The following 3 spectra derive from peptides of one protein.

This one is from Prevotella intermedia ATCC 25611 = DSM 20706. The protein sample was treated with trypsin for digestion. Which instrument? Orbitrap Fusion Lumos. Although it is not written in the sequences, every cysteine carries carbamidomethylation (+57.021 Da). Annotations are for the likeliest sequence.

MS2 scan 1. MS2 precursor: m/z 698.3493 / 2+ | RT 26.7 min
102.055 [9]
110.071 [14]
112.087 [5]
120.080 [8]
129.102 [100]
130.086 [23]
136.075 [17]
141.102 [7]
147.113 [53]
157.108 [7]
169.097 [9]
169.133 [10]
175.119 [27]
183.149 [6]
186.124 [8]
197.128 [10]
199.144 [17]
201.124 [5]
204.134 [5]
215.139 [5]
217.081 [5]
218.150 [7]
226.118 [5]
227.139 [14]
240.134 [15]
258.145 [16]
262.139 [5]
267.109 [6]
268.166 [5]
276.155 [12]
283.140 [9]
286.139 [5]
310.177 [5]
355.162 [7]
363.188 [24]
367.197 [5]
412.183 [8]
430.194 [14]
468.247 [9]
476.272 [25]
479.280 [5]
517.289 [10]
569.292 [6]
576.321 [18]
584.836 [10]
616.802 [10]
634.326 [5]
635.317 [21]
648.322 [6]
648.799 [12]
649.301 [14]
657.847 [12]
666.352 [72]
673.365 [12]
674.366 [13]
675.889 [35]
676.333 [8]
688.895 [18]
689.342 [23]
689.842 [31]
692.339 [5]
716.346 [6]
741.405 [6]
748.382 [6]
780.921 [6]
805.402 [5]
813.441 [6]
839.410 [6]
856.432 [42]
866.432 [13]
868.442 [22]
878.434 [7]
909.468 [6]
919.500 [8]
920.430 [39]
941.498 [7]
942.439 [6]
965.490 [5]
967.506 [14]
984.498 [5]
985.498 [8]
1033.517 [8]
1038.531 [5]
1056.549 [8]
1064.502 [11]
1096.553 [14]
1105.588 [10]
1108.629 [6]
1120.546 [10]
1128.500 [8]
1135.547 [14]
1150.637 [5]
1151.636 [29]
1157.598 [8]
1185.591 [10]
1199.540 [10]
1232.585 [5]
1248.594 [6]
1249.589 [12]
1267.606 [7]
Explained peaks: [(129.102, "y1-H2O"), (666.352, "precursor-CH4SO++"), (147.113, "y1"), (856.432, "b8-CH4SO"), (920.430, "b8"), (689.842, "precursor-NH3++"), (476.272, "y4"), (363.188, "y3"), (130.086, "y1-NH3"), (689.342, "precursor-H2O++"), (136.075, "Imm-Y"), (258.145, "y2-H2O"), (649.301, "int PAM[+15.9949]YIG"), (276.155, "y2"), (1249.589, "b11"), (1185.591, "b11-CH4SO"), (1120.546, "b10"), (102.055, "Imm-E"), (1033.517, "b9"), (1056.549, "b10-CH4SO"), (748.382, "b6"), (648.322, "y6"), (741.405, "b7-CH4SO"), (112.087, "Imm-R-NH3"), (805.402, "b7"), (286.139, "int IGD")]
Shortlist:
  RPAM[+15.9949]YIGDISEK	0.99
Another precursor seems to contribute: DGKEVGEITTGYK [z=2] - y2 310.177, y3 367.197, b4 430.194, y4 468.247, y5 569.292, y8 868.442, y9 967.506, y10 1096.553

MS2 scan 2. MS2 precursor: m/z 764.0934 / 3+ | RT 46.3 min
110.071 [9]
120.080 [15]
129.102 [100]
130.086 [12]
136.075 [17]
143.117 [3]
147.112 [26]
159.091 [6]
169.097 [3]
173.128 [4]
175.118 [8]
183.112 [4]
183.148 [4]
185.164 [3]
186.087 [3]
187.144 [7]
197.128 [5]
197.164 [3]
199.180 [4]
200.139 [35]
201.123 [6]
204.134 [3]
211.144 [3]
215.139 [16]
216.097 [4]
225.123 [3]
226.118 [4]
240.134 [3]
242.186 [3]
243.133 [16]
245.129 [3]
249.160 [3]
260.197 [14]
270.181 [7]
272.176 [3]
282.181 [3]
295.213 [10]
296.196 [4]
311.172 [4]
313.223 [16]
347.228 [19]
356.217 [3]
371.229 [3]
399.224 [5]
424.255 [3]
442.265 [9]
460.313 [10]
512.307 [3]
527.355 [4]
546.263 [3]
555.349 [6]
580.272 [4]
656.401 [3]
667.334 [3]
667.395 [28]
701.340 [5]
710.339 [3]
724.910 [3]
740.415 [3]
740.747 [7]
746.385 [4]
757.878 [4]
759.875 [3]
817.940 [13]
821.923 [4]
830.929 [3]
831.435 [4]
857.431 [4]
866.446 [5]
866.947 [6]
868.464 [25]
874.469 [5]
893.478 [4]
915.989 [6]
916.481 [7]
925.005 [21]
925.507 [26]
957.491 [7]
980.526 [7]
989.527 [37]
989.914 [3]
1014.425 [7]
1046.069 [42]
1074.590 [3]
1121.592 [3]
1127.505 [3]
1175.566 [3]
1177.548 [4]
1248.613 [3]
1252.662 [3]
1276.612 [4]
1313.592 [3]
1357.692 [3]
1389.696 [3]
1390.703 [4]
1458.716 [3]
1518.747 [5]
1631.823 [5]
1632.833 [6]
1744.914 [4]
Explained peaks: [(129.102, "y1-H2O"), (1046.069, "y19++"), (989.527, "y18++"), (200.139, "b2"), (667.395, "y12++"), (147.112, "y1"), (925.507, "y17++ isotope"), (868.464, "y16++"), (925.005, "y17++"), (347.228, "y3"), (313.223, "b3"), (215.139, "int IT"), (243.133, "int IE"), (120.080, "Imm-F"), (260.197, "y2"), (817.940, "y15++"), (130.086, "y1-NH3"), (295.213, "b3-H2O"), (460.313, "y4"), (442.265, "b4"), (957.491, "b9"), (740.747, "y20+++ isotope"), (187.144, "int IT-CO"), (980.526, "y18-H2O++"), (866.947, "b16++ isotope"), (555.349, "b5"), (201.123, "int IS"), (915.989, "b17++"), (197.128, "int IT-H2O"), (866.446, "b16++"), (1390.703, "b12 isotope"), (183.112, "b2-NH3"), (831.435, "b15++ isotope"), (173.128, "int IS-CO"), (296.196, "b3-NH3"), (821.923, "b15-H2O++"), (527.355, "a5"), (740.415, "y20+++"), (724.910, "y13++"), (225.123, "int IE-H2O"), (656.401, "b6"), (356.217, "int IEI"), (371.229, "int KIE"), (242.186, "y2-H2O"), (424.255, "b4-H2O"), (1389.696, "b12"), (830.929, "b15++")]
Shortlist:
  AKIEITGEDFREGLTAVISIK	0.99

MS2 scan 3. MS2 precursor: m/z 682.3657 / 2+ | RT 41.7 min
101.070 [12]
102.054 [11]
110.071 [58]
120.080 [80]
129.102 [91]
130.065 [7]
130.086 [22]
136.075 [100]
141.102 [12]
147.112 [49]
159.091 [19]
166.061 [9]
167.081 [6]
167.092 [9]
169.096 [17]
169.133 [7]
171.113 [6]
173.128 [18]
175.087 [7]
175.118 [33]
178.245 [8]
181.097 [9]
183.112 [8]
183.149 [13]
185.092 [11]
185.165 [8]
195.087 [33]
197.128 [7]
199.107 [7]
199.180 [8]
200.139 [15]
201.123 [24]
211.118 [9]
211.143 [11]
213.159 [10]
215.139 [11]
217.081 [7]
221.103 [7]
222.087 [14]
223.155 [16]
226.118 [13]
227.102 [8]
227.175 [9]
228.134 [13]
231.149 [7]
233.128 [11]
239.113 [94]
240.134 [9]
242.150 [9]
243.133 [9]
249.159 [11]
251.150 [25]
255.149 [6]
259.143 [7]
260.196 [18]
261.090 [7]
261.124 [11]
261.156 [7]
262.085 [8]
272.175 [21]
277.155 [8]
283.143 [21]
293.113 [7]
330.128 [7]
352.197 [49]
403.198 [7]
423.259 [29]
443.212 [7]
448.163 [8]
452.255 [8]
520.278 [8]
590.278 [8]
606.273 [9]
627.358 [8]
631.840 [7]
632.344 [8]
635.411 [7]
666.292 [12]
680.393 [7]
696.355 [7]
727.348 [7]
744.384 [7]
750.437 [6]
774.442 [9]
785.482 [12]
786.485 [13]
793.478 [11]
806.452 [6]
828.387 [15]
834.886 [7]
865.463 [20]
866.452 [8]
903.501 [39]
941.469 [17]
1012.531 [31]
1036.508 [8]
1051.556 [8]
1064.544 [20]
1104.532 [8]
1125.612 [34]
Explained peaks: [(136.075, "Imm-Y"), (239.113, "b2"), (129.102, "y1-H2O"), (120.080, "Imm-F"), (110.071, "Imm-H"), (352.197, "b3"), (147.112, "y1"), (1125.612, "y9"), (1012.531, "y8"), (423.259, "y3"), (251.150, "int HL"), (130.086, "y1-NH3"), (865.463, "y7"), (260.196, "y2"), (941.469, "b8"), (223.155, "int HL-CO"), (828.387, "b7"), (249.159, "int IY-CO"), (213.159, "int VI"), (211.118, "a2"), (1104.532, "b9"), (632.344, "y10++ isotope"), (185.165, "int VI-CO"), (277.155, "int IY"), (631.840, "y10++"), (443.212, "int DDVI"), (221.103, "b2-H2O"), (635.411, "y5"), (261.156, "int LF"), (330.128, "int DDV"), (750.437, "y6")]
Shortlist:
  THLFDDVIYLK	0.99

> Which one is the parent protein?
DNA gyrase subunit B (gyrB, A0A1P8JI35).

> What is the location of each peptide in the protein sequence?
RPAMYIGDISEK (28-39), THLFDDVIYLK (243-253), AKIEITGEDFREGLTAVISIK (319-339).

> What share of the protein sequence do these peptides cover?
Residues covered: 44; residues in the protein: 656; coverage: 7%.